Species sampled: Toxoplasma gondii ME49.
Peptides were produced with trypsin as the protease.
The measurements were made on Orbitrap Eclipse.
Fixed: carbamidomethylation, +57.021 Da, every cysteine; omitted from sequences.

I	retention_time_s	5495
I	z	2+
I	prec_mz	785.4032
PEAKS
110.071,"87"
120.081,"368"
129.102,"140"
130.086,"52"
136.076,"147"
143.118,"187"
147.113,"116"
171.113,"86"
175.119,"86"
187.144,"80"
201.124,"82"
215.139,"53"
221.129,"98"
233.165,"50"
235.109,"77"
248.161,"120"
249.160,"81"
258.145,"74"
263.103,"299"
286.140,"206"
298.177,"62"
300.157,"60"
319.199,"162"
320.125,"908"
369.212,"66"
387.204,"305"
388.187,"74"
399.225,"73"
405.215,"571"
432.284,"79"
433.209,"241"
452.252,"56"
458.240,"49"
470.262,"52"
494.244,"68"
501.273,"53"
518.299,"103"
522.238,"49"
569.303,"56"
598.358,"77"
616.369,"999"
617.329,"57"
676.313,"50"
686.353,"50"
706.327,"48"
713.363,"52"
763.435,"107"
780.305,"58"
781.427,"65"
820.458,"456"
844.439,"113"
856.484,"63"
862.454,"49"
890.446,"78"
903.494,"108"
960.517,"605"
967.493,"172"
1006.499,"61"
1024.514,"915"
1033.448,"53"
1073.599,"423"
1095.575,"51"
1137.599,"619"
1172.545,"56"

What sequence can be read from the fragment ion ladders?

For the precursor at m/z 785.4032 in charge state 2+, the neutral mass is 1568.792 Da.

y series read C-terminus first; origin at water plus a proton (19.018):
y1 147.113: +128.095 = K
y2 248.161: +101.048 = T
y3 319.199: +71.038 = A
y4 432.284: +113.085 = L/I
y6 616.369: +184.085 = a gap that could be P + S
y7 763.435: +147.066 = F
y8 820.458: +57.023 = G
y9 967.493: +147.035 = M(+15.99)
y10 1024.514: +57.021 = G
y11 1137.599: +113.085 = L/I
Gap between the last y ion and the whole peptide (MH+): 432.20 = an open gap

The b ladder begins at 1.007 (a proton) and is read from the N-terminus:
b2 263.103: +262.096 = a gap that could be D + F, or M + M
b3 320.125: +57.022 = G
b4 433.209: +113.084 = L/I

What the steps support is <gap 262.096>GLLGM[+15.9949]GF<gap 184.085>LATK; they leave the rest open. L stands for leucine or isoleucine, which have the same mass.

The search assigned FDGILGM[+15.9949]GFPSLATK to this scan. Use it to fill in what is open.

- FD: calculated 262.095, observed 262.096
- PS: calculated 184.085, observed 184.085
The whole peptide comes to 1568.791 Da, against 1568.792 measured.

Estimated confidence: high
Annotated peaks:
- 120.081: imm F
- 129.102: y1-H2O
- 130.086: y1-NH3
- 143.118: internal GI-CO
- 147.113: y1
- 171.113: internal GI
- 201.124: internal SL
- 235.109: a2
- 248.161: y2
- 263.103: b2
- 286.140: internal DGI
- 298.177: internal PSL
- 319.199: y3
- 320.125: b3
- 369.212: internal PSLA
- 399.225: internal DGIL
- 405.215: a4
- 432.284: y4
- 433.209: b4
- 470.262: internal PSLAT
- 569.303: y11++
- 598.358: y6-H2O
- 616.369: y6
- 617.329: y12-NH3++
- 686.353: b7-CH4SO
- 763.435: y7
- 820.458: y8
- 890.446: b9-CH4SO
- 903.494: y9-CH4SO
- 960.517: y10-CH4SO
- 967.493: y9
- 1006.499: y10-H2O
- 1024.514: y10
- 1073.599: y11-CH4SO
- 1137.599: y11